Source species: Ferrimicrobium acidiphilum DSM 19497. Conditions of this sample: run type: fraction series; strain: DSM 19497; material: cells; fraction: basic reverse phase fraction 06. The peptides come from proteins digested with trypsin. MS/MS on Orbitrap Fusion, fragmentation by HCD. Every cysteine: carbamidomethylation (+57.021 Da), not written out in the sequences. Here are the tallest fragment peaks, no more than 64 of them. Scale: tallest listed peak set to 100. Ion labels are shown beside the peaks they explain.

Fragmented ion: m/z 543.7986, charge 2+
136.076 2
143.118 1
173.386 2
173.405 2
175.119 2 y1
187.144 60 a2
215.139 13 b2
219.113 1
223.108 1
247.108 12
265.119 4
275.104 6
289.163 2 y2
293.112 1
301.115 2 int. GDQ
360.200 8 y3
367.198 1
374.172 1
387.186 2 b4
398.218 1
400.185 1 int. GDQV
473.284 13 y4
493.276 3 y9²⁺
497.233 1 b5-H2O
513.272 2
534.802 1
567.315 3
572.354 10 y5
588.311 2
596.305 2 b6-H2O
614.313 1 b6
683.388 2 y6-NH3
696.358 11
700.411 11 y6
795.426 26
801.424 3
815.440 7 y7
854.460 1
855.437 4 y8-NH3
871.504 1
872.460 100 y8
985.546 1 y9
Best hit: TIGDQVLANR
Match confidence: 0.99
Modifications: none
Molecular formula: C45H79N15O16
Bond coverage: 9 of 9
Taxon: Ferrimicrobium acidiphilum
Order taken from the database: none